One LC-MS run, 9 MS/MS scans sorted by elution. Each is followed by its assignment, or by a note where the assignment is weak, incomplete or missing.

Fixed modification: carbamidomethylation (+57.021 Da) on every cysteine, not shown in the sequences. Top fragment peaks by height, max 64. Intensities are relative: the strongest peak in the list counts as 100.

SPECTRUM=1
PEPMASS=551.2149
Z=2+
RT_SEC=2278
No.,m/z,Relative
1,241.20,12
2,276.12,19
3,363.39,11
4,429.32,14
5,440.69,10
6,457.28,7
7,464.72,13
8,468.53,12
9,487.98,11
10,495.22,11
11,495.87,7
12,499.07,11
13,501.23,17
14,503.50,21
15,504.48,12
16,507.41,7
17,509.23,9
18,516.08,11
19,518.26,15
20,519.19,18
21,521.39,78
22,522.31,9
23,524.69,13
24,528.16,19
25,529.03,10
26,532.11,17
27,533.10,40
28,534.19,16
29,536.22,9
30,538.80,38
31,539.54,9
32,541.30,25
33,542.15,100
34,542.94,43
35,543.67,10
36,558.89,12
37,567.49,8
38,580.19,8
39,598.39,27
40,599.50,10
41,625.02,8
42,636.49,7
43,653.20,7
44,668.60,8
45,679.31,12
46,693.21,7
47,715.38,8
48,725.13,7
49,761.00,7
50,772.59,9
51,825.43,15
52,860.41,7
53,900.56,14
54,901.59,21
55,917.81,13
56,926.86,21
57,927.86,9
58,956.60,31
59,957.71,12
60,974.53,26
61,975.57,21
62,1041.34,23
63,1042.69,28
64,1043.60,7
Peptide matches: none found

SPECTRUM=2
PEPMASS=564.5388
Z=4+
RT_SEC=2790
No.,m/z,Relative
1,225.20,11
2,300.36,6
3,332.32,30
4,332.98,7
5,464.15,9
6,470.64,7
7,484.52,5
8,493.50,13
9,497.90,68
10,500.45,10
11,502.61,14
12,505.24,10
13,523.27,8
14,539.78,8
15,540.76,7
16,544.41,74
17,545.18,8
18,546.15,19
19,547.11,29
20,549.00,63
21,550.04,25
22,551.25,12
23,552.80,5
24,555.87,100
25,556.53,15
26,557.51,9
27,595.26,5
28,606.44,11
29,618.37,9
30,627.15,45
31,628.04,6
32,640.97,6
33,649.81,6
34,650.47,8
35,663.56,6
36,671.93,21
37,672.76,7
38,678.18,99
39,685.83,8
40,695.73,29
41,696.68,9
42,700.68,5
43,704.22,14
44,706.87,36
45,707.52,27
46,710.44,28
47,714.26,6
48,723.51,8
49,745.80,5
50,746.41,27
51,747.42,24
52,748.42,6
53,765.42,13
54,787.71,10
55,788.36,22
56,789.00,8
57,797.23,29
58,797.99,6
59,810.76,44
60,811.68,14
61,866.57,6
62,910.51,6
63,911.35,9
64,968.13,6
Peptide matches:
#1 HSPNSLETHLLSFEVNM[+15.9949]RK | 99%
Formula: C97H155N29O31S
Explained intensity: 31%
Labelled peaks: 225.20 b2; 332.32 y5++; 464.15 y11+++; 497.90 y12+++; 502.61 b9++; 505.24 b5-H2O; 523.27 b5; 606.44 b11-H2O++; 627.15 y10++; 695.73 y11++; 706.87 y18+++; 745.80 y12++; 765.42 b7; 797.23 b14++; 810.76 y13++; 866.57 b8; 910.51 y15++

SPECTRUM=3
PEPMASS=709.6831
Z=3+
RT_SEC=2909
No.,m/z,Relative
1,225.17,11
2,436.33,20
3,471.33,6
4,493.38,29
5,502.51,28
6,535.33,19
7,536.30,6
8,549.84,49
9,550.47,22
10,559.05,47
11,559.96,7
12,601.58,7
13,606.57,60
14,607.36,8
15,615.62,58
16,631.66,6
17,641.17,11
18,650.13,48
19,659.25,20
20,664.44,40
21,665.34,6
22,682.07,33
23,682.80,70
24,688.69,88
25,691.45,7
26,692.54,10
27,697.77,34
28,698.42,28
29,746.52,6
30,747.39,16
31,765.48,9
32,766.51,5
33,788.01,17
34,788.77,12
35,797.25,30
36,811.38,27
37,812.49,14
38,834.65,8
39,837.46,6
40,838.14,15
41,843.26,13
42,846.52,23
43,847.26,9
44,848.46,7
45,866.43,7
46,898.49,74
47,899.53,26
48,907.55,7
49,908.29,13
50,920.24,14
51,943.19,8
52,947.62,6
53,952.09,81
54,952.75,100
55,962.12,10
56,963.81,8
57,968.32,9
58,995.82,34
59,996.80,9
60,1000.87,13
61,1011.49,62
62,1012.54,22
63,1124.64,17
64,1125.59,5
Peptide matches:
#1 HSPNSLETHLLSFEVNM[+15.9949]R | 99%
Formula: C91H143N27O30S
Explained intensity: 63%
Labelled peaks: 225.17 b2; 436.33 y3 or b4; 493.38 b9-H2O++; 502.51 b9++; 535.33 y4; 536.30 y4 isotope; 549.84 b10-H2O++; 559.05 b10++; 606.57 b11-H2O++; 615.62 b11++; 631.66 y10++; 650.13 b12-H2O++; 659.25 b12++; 664.44 y5; 665.34 y5 isotope; 682.07 y11++; 746.52 y12++; 747.39 b7-H2O; 765.48 b7; 766.51 b7 isotope; 788.01 b14-H2O++; 797.25 b14++; 811.38 y6; 812.49 y6 isotope; 846.52 y14++ or b15++; 866.43 b8; 898.49 y7; 899.53 y7 isotope; 943.19 y16-H2O++; 952.09 y16++; 995.82 y17++; 1011.49 y8; 1012.54 y8 isotope; 1124.64 y9; 1125.59 y9 isotope

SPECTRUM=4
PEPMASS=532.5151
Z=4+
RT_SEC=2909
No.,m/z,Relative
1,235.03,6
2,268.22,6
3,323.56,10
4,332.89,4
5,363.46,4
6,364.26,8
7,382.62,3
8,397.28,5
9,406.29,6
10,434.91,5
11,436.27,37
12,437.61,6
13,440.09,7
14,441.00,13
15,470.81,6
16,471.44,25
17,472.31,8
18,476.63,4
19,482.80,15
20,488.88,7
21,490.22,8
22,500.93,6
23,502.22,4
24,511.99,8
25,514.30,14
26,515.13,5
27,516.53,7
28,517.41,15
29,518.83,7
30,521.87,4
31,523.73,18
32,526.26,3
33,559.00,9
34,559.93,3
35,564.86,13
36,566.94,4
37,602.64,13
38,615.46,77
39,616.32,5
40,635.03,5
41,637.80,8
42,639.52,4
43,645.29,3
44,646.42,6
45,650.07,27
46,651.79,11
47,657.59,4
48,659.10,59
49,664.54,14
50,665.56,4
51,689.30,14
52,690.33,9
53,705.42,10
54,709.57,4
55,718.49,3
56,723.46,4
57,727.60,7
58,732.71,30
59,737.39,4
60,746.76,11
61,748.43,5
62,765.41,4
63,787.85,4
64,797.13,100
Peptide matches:
#1 HSPNSLETHLLSFEVNM[+15.9949]R | 99%
Formula: C91H143N27O30S
Explained intensity: 53%
Labelled peaks: 436.27 y3 or b4; 517.41 y4-H2O; 564.86 y14+++ or b15+++; 615.46 b11++; 650.07 b12-H2O++; 651.79 b17+++; 659.10 b12++; 664.54 y5; 665.56 y5 isotope; 732.71 b13++; 746.76 y12++; 765.41 b7; 797.13 b14++

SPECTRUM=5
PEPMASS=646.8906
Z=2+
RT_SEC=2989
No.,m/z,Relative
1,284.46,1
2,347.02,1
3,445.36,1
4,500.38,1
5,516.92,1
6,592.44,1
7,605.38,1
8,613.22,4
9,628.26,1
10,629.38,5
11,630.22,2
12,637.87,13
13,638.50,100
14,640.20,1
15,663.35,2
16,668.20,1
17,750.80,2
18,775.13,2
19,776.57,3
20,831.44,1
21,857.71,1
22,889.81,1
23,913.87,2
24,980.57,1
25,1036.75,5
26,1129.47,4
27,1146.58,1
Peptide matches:
#1 QKFLLAFQAVK | 99%
Formula: C63H101N15O14
Explained intensity: 15%
Labelled peaks: 445.36 y4; 637.87 prec-H2O++; 663.35 y6; 776.57 y7; 1036.75 y9

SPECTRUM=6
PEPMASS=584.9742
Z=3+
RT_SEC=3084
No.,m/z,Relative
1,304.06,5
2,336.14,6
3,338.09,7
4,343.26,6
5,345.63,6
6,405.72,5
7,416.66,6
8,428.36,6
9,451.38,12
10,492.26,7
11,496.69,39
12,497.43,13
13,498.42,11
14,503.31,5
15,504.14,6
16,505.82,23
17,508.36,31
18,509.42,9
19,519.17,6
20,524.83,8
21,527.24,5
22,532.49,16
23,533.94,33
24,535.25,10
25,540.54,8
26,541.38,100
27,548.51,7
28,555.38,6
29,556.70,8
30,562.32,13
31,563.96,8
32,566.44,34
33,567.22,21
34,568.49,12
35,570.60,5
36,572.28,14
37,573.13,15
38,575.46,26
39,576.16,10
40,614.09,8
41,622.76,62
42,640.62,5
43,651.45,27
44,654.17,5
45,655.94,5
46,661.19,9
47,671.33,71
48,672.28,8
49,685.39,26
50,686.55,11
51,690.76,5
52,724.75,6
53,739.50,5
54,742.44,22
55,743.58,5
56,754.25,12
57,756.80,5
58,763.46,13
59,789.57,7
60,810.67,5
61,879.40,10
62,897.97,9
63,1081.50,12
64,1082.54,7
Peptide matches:
#1 IINEPTAASLAYGFER as its M+1 isotope | 90%
Formula: C79H122N20O25
Explained intensity: 57%
Labelled peaks: 405.72 b8++; 428.36 y7++; 451.38 y3; 496.69 b10-H2O++; 505.82 b10++; 508.36 y4; 509.42 y4 isotope; 532.49 b11-H2O++; 533.94 y10-H2O++; 541.38 b11++; 614.09 b12-H2O++; 622.76 b12++; 651.45 b13++ or b6-NH3; 671.33 y5; 672.28 y5 isotope; 739.50 b7; 742.44 y6; 743.58 y6 isotope; 763.46 y14++; 789.57 b15++; 810.67 b8; 1081.50 b11; 1082.54 b11 isotope

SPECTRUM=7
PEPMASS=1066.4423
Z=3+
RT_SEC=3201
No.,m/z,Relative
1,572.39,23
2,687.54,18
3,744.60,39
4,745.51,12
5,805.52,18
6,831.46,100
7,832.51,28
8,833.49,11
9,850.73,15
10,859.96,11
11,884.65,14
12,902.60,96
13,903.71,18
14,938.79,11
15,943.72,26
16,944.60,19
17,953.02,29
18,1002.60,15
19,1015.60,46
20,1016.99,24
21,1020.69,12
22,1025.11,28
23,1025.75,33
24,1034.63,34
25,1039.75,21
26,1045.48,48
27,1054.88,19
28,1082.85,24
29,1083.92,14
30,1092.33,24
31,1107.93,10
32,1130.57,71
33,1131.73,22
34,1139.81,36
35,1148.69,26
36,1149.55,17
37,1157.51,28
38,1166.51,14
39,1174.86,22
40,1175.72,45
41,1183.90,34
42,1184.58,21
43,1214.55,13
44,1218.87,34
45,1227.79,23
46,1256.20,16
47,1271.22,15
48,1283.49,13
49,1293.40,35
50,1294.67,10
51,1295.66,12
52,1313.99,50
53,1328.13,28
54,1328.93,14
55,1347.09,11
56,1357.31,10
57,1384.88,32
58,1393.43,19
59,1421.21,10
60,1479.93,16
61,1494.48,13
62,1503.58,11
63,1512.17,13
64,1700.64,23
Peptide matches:
#1 EGDQLNNLHDM[+15.9949]QCM[+15.9949]WYDLASGDSYFR | 98%
Formula: C135H193N37O48S3
Explained intensity: 64%
Labelled peaks: 572.39 y4; 687.54 y5; 744.60 y6; 745.51 y6 isotope; 831.46 y7; 832.51 y7 isotope; 859.96 b14++; 884.65 b8; 902.60 y8; 903.71 y8 isotope; 953.02 b15++; 1015.60 y9; 1025.75 b16-H2O++; 1034.63 b16++; 1092.33 b17++; 1130.57 y10; 1131.73 y10 isotope; 1139.81 b18-H2O++; 1148.69 b18++ or y18-H2O++; 1157.51 y18++; 1183.90 b19++; 1218.87 b20-H2O++; 1227.79 b20++; 1256.20 b21++; 1271.22 y20++; 1283.49 b11; 1293.40 y11; 1313.99 b22++; 1328.13 y21++; 1357.31 b23++; 1384.88 y22++; 1479.93 y12; 1512.17 b25++

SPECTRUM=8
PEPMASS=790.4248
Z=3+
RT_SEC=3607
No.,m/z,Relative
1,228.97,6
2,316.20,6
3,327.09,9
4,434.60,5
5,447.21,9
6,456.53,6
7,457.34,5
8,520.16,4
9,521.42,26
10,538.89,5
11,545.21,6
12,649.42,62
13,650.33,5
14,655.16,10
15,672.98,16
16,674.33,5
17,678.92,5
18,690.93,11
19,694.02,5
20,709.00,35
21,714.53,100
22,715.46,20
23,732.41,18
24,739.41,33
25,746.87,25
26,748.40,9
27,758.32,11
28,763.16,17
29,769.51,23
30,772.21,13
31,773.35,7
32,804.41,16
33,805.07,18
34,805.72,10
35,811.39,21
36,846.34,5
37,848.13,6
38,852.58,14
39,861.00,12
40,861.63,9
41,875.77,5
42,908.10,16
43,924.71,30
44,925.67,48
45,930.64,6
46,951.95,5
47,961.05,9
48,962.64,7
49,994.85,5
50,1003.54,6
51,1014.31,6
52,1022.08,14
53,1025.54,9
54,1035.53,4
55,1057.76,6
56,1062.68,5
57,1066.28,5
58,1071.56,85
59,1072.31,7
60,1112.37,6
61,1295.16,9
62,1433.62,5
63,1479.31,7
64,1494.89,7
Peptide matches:
#1 IDPDNLEILRDLSLLQAQM[+15.9949]R | 98%
Formula: C101H173N29O34S
Explained intensity: 39%
Labelled peaks: 228.97 b2; 521.42 y4; 649.42 y5; 714.53 y18+++; 804.41 b14++; 861.00 b15++; 908.10 y15++; 924.71 b16++; 962.64 y8; 1071.56 y18++; 1494.89 b13

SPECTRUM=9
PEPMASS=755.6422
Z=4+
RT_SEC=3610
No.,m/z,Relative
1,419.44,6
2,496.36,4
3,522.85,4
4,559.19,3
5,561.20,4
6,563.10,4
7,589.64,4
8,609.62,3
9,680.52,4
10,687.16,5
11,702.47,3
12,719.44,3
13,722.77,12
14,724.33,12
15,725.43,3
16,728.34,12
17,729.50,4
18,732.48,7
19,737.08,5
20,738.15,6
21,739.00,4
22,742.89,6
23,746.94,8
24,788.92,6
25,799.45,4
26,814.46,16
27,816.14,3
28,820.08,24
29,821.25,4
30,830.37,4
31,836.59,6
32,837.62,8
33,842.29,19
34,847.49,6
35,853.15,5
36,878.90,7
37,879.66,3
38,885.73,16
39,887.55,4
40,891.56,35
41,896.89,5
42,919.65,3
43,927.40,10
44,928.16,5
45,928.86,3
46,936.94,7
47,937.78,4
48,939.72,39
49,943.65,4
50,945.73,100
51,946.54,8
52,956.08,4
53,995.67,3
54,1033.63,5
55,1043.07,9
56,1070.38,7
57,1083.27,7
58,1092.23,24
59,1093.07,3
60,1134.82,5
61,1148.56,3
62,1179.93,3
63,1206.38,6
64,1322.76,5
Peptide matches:
#1 GQYDVALCKIDEAIAHTPTVIDLYSVK | 99%
Formula: C135H215N33O43S
Explained intensity: 59%
Labelled peaks: 496.36 y4; 722.77 y13++; 724.33 y6; 725.43 y6 isotope; 732.48 b13++; 788.92 b14++; 814.46 y15++; 820.08 y22+++; 837.62 y7; 842.29 b23+++; 891.56 y24+++; 927.40 y17-H2O++; 939.72 y25-H2O+++; 943.65 b17++; 945.73 y25+++; 1092.23 b20++; 1134.82 y10; 1206.38 b22++

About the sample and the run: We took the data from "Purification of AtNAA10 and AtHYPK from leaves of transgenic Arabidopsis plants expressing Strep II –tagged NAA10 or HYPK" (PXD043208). Sampled organism(s): Arabidopsis thaliana. Experimental condition: material: leaf; time: 6 weeks after germination; medium: soil, short-day; extract: Strep-Tactin XT affinity pull-down eluate. The proteins had been digested by trypsin. MS/MS on Q Exactive HF, fragmentation by CID. MS2 resolution: low (0.5 m/z tolerance).